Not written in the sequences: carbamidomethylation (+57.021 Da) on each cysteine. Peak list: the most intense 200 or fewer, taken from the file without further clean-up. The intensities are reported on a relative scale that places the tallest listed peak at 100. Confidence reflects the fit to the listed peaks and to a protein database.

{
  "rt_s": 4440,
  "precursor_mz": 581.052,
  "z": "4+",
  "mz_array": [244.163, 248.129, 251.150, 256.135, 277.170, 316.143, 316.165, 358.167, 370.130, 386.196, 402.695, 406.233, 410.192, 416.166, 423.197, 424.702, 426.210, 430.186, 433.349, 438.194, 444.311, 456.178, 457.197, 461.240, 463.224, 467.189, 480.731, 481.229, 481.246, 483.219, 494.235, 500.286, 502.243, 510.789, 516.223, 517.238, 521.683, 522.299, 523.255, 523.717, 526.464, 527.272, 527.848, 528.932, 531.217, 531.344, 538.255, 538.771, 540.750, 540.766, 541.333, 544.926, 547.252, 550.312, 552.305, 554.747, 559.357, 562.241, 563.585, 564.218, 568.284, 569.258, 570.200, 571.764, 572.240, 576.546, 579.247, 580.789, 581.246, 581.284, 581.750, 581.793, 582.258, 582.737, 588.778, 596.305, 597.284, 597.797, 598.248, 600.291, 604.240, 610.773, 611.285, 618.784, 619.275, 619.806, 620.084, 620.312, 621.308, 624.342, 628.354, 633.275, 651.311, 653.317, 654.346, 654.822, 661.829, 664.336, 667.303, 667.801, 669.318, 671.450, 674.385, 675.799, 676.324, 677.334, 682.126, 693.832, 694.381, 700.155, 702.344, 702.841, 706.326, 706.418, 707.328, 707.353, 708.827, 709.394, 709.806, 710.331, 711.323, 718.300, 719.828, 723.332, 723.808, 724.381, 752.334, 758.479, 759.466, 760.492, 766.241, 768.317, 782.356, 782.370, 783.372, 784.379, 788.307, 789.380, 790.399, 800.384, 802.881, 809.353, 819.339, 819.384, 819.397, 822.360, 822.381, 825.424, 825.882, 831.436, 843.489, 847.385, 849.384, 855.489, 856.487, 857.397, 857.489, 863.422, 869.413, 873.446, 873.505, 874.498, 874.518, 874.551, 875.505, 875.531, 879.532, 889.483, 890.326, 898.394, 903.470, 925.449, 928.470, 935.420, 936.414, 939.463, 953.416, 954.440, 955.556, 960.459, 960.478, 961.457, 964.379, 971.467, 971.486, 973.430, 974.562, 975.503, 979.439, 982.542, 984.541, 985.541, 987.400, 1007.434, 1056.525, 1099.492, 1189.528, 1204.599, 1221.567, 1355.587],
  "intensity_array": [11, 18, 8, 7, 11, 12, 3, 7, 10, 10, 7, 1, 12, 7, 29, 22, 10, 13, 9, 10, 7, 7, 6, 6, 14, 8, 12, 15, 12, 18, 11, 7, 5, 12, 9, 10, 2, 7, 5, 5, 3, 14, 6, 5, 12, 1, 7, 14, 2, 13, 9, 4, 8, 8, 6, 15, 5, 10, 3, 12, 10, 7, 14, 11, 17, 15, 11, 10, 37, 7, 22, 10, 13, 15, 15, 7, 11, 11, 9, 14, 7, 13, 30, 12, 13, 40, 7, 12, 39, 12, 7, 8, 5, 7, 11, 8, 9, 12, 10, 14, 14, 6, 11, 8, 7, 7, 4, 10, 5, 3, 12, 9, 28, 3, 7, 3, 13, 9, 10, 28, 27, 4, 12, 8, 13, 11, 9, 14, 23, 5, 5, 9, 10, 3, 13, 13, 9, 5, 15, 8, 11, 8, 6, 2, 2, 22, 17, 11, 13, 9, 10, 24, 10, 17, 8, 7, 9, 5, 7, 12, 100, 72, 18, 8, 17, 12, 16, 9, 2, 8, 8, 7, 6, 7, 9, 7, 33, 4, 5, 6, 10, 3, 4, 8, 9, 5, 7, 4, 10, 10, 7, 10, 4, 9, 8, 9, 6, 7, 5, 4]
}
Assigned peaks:
251.150,b2
444.311,y4
480.731,b8^2
541.333,y5-NH3
576.546,p-H2O^4
611.285,b10^2
671.450,y6
710.331,b6
758.479,y7
782.370,b13^2
819.397,a7
825.882,b14^2
847.385,b7
855.489,y8-H2O
856.487,y8-H2O iso1
873.505,y8
939.463,b16^2
955.556,y9-NH3
960.478,b8
1221.567,b10
Peptide call: LHGCLEHLFNQVDSINALLK [90%]
PTMs: only the fixed ones
Molecular formula: C103H165N29O30S
Calculated monoisotopic mass: 2320.1998 Da
Matched intensity: 15%
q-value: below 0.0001
Species: Homo sapiens
Neutral mass: 2320.179 Da

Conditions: This sample is of Homo sapiens origin. Sample details: material: esophagogastric junction tissue. Enzyme: trypsin. Spectra from autoflex.